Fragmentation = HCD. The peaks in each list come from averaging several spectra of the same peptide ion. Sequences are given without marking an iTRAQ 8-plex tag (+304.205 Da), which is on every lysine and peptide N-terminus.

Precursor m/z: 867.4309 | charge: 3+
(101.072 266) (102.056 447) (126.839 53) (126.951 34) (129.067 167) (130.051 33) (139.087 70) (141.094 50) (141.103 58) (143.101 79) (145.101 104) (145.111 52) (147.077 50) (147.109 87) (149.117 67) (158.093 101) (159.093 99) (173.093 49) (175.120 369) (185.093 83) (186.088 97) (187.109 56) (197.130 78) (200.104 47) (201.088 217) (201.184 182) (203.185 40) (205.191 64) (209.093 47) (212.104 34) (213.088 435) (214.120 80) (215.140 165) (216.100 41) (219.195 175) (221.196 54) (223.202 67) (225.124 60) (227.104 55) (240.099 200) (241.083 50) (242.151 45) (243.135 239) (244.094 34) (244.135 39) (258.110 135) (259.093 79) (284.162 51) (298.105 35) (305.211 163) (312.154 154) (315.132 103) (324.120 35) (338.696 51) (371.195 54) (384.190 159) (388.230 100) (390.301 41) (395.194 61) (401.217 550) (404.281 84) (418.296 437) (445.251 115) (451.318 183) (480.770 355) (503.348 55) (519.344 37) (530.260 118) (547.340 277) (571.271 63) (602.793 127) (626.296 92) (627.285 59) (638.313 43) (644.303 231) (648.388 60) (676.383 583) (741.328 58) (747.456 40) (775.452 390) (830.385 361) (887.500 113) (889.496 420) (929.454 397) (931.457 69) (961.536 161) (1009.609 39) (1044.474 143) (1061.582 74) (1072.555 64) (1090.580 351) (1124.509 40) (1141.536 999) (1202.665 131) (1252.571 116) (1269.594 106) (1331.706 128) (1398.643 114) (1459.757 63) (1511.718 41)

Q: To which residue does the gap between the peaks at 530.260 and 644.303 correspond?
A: They sit 114.043 apart, and that matches asparagine (N) (residue mass 114.043).

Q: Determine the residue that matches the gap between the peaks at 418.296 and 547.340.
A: Here the gap is 129.044, a match for glutamate (E) with its residue mass of 129.043.

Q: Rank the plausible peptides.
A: LEEVNAELEQPDVWNEPER
Reliability: 99%
Runners-up: none close

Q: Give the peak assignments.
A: y(9) = 1141.54, b(3) = 676.38, y(3) = 401.22, Imm-E = 102.06, b(1) = 418.30, PD internal = 213.09, b(5) = 889.50, y(7) = 929.45, b(4) = 775.45, y(1) = 175.12, y(6) = 830.39, b(2) = 547.34, Imm-Q = 101.07, EL internal = 243.14, y(5) = 644.30, AE internal = 201.09, EQ-H2O internal = 240.10, EL-CO internal = 215.14, tag ion = 305.21, y(3)-NH3 = 384.19, PDV internal = 312.15, y(8) = 1044.47, EQ internal = 258.11, b(8) = 1202.67, b(9) = 1331.71, y(4) = 530.26, y(10)-NH3 = 1252.57, y(11) = 1398.64, y(10) = 1269.59, NAE internal = 315.13, y(1)-NH3 = 158.09, Imm-W = 159.09, NA internal = 186.09, y(5)-H2O = 626.30, PD-CO internal = 185.09, VN internal = 214.12, EE internal = 259.09, b(7)-NH3 = 1072.56, y(9)^2 = 571.27, b(10) = 1459.76, EL-H2O internal = 225.12, a(3) = 648.39, PDVWNE internal = 741.33, EP internal = 227.10, LEQ internal = 371.20, EE-H2O internal = 241.08, AE-CO internal = 173.09, EP-H2O internal = 209.09, y(12) = 1511.72, NE-CO internal = 216.10, a(1) = 390.30, y(9)-NH3 = 1124.51, a(4) = 747.46, EL internal isotope = 244.14, a(2) = 519.34, NE internal = 244.09

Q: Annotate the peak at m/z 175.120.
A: That's y(1) at m/z 175.120, in other words the last residue (R), charge 1+.

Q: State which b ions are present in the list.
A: b1, b2, b3, b4, b5, b8, b9 and b10.